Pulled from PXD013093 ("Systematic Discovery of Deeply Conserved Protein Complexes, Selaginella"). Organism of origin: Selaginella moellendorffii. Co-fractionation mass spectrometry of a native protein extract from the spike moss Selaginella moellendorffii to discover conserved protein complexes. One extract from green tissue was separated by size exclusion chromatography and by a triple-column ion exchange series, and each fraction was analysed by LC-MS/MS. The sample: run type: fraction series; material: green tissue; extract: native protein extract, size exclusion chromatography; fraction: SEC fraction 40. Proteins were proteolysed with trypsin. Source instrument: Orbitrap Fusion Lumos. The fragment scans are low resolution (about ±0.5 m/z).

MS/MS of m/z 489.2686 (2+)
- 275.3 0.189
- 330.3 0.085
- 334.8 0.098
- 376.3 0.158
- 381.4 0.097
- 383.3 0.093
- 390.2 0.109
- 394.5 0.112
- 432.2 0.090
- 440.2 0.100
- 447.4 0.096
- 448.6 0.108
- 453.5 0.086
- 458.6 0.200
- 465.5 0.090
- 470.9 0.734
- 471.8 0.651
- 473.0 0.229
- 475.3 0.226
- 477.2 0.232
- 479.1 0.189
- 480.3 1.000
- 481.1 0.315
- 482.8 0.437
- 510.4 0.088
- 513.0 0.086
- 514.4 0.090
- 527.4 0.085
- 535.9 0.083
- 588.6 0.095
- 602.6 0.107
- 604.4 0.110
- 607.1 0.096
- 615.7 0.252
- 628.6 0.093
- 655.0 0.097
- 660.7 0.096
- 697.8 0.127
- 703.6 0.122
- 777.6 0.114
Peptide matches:
#1 [-17.0265]-QTYVIDKK, 95%
PTMs: cyclisation to pyroglutamate on the N-terminus | Elemental formula: C45H72N10O14 | Precursor mass error: -0.3 ppm | Explained intensity: 27% | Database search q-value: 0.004 | Protein match: thioredoxin-dependent peroxiredoxin (SELMODRAFT_105456, D8RQ35) | Organism: Selaginella moellendorffii | Precursor neutral mass: 976.523 Da | Order not shown by the fragments: Q1-T2
Fragment annotation:
- 275.3 0.189 "y2"
- 330.3 0.085 "?"
- 334.8 0.098 "?"
- 376.3 0.158 "b3"
- 381.4 0.097 "?"
- 383.3 0.093 "y6++"
- 390.2 0.109 "y3"
- 394.5 0.112 "?"
- 432.2 0.090 "?"
- 440.2 0.100 "?"
- 447.4 0.096 "?"
- 448.6 0.108 "?"
- 453.5 0.086 "?"
- 458.6 0.200 "?"
- 465.5 0.090 "?"
- 470.9 0.734 "?"
- 471.8 0.651 "?"
- 473.0 0.229 "?"
- 475.3 0.226 "b4"
- 477.2 0.232 "?"
- 479.1 0.189 "?"
- 480.3 1.000 "precursor-H2O++"
- 481.1 0.315 "?"
- 482.8 0.437 "?"
- 510.4 0.088 "?"
- 513.0 0.086 "?"
- 514.4 0.090 "?"
- 527.4 0.085 "?"
- 535.9 0.083 "?"
- 588.6 0.095 "?"
- 602.6 0.107 "y5"
- 604.4 0.110 "?"
- 607.1 0.096 "?"
- 615.7 0.252 "?"
- 628.6 0.093 "?"
- 655.0 0.097 "?"
- 660.7 0.096 "?"
- 697.8 0.127 "?"
- 703.6 0.122 "b6"
- 777.6 0.114 "?"